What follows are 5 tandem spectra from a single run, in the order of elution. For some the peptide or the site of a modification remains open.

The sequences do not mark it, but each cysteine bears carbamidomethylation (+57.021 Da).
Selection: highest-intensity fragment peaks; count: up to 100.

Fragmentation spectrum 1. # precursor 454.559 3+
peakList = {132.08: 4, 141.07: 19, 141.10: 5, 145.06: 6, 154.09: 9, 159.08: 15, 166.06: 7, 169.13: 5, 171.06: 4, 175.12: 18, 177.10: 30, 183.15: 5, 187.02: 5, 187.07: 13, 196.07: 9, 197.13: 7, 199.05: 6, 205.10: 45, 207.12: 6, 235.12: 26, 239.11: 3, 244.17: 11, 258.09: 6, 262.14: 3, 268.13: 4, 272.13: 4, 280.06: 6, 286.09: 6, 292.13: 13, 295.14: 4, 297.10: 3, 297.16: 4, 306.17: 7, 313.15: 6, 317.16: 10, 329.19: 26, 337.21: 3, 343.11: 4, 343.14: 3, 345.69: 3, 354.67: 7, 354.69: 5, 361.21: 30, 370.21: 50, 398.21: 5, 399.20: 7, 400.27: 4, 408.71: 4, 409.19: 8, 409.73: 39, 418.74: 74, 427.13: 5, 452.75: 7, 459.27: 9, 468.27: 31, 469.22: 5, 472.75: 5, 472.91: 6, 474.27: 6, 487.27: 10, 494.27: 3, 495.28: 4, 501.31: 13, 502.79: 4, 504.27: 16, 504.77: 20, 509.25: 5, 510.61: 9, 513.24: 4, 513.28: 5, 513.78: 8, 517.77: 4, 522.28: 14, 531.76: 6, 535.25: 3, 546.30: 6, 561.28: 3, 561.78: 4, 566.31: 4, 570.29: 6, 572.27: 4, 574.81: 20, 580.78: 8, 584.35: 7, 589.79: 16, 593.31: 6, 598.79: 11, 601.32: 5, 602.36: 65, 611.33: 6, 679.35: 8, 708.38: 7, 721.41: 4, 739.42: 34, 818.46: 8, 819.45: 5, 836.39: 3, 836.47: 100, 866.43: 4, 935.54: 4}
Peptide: not identified

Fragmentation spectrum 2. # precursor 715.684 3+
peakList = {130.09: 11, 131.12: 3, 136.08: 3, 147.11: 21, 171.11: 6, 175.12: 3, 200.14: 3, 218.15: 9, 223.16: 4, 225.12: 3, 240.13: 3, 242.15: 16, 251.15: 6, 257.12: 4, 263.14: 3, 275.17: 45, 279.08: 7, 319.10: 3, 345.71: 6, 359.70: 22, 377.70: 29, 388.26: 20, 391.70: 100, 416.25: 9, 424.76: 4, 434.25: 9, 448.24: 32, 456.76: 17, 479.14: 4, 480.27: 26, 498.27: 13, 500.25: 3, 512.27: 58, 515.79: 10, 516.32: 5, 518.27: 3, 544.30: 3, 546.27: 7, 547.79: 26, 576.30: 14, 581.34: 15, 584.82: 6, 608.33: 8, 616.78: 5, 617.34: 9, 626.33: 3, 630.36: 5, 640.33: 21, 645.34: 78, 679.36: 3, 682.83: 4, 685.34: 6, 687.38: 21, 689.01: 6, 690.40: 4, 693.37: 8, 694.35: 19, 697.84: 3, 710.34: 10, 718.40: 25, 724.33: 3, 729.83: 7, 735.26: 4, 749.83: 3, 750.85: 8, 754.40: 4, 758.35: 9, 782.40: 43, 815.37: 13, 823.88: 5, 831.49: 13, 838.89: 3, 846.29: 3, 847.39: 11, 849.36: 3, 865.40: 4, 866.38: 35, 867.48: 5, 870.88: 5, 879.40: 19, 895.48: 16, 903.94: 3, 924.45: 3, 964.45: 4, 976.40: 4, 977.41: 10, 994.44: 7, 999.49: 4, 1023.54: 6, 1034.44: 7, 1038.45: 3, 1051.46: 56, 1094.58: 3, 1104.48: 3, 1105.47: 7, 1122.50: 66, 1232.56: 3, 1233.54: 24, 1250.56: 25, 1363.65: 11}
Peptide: unidentified

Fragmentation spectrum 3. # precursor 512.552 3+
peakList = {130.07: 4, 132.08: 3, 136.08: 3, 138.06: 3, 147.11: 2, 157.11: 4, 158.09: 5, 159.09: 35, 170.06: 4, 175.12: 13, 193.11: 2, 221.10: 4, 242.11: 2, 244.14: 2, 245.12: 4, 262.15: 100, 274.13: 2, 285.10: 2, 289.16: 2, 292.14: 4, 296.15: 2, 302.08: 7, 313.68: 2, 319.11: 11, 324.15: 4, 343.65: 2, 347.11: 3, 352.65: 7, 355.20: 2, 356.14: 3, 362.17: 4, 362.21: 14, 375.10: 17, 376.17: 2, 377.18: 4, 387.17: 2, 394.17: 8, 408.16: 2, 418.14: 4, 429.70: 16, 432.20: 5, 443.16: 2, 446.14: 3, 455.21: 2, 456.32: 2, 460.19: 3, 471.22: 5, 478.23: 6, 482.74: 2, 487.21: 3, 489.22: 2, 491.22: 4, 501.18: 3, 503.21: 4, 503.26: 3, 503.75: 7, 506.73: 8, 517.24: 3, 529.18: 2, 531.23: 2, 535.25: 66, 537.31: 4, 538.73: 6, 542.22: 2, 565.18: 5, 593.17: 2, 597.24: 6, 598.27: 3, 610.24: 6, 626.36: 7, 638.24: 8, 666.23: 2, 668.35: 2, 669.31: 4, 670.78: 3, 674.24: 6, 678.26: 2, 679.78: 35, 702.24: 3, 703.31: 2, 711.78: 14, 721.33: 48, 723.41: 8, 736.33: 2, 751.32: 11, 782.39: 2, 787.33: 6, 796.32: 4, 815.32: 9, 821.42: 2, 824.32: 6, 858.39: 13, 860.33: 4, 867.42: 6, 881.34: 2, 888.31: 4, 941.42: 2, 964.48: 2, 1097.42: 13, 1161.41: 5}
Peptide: unknown

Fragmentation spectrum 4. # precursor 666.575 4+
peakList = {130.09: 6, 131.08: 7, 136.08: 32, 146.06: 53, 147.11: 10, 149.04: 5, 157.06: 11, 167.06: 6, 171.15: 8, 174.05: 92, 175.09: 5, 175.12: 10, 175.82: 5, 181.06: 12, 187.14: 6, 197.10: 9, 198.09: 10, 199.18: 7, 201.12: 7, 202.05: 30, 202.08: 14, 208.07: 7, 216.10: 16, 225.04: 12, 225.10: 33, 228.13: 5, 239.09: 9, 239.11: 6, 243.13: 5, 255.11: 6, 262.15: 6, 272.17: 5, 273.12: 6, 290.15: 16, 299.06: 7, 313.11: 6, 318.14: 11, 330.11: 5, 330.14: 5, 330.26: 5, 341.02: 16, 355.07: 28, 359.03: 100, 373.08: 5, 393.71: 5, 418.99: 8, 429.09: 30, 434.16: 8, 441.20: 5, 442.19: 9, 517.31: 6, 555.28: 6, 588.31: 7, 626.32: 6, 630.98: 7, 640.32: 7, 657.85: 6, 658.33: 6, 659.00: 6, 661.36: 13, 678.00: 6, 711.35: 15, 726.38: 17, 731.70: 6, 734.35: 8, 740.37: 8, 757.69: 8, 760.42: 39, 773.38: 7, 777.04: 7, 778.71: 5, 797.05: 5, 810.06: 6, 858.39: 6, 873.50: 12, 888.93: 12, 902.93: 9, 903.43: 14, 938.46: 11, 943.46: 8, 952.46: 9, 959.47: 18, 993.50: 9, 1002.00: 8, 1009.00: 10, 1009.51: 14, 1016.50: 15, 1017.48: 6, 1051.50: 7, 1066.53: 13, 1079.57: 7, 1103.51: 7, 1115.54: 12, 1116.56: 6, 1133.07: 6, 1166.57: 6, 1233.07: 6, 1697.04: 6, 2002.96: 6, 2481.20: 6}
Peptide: unidentified

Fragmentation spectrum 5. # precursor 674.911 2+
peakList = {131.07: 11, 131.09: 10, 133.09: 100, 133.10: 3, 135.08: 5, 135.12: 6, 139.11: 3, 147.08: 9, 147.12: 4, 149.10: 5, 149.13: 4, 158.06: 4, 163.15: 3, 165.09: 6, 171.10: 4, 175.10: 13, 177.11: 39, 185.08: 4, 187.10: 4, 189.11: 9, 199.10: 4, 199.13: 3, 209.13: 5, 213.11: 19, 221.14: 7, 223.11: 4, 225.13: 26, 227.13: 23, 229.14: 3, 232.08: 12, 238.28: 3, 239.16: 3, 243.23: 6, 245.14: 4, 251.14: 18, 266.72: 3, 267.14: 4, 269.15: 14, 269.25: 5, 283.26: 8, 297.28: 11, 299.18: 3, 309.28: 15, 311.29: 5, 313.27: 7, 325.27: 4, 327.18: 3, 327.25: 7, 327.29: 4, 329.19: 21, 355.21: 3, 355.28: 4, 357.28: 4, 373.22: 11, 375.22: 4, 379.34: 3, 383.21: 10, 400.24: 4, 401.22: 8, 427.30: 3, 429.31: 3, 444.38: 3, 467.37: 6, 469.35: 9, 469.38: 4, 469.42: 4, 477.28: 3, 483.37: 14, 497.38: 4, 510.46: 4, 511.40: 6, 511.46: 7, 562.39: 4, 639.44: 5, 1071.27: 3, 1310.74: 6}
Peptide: unidentified

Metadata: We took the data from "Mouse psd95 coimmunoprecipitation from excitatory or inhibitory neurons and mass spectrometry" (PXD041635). The sample is from Mus musculus. Sample conditions: genotype: PSD95-GFP knock-in, Cre in vGAT inhibitory neurons; neuron type: inhibitory; extract: GFP nanobody pull-down of PSD95 complexes. Enzymatic digestion was performed using trypsin. The mass spectrometer used was LTQ, with HCD as the fragmentation method.